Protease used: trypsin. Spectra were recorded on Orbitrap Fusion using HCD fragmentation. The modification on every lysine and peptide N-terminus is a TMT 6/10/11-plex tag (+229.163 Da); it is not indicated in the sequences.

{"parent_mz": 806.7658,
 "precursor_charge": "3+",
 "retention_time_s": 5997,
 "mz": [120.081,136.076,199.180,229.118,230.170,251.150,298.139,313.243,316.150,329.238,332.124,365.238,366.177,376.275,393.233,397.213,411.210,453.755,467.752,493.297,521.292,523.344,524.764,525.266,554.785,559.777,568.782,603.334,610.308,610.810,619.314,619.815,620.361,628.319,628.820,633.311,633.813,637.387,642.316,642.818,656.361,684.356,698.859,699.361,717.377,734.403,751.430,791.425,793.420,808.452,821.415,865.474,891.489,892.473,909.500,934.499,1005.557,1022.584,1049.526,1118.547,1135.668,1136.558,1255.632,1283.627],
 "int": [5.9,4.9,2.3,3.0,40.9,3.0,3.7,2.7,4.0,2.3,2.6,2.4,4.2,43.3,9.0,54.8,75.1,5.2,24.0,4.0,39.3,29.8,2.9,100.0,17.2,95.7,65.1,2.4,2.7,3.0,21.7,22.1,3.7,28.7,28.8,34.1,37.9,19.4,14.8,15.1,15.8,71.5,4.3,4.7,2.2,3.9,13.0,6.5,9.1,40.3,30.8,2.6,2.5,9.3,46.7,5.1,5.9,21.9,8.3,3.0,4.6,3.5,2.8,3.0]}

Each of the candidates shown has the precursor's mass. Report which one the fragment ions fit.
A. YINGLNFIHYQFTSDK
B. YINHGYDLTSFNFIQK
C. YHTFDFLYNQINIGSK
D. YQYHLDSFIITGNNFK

Candidate D, YQYHLDSFIITGNNFK. Matched ions (b and y): 4 for A, 3 for B, 2 for C and 22 for D.

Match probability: 0.99
Annotated peaks:
  376.275 y1
  523.344 y2
  637.387 y3
  751.430 y4
  808.452 y5
  909.500 y6
  1022.584 y7
  1135.668 y8
  393.233 b1
  521.292 b2
  684.356 b3
  821.415 b4
  411.210 b4 2+
  934.499 b5
  467.752 b5 2+
  1049.526 b6
  525.266 b6 2+
  1136.558 b7
  568.782 b7 2+
  1283.627 b8
  642.316 b8 2+
  698.859 b9 2+
  620.361 y3-NH3
  734.403 y4-NH3
  791.425 y5-NH3
  891.489 y6-H2O
  892.473 y6-NH3
  1005.557 y7-NH3
  1118.547 b7-H2O
  559.777 b7-H2O 2+
  633.311 b8-H2O 2+
  365.238 a1
  493.297 a2
  656.361 a3
  793.420 a4
  1255.632 a8
  229.118 int(LD)
  251.150 int(HL)
  298.139 int(LDS-H2O)
  316.150 int(LDS)
  366.177 int(HLD)
  120.081 immonium F
  136.076 immonium Y
  230.170 intact tag
  633.813 b8-H2O 2+ 13C
  642.818 b8 2+ 13C
  699.361 b9 2+ 13C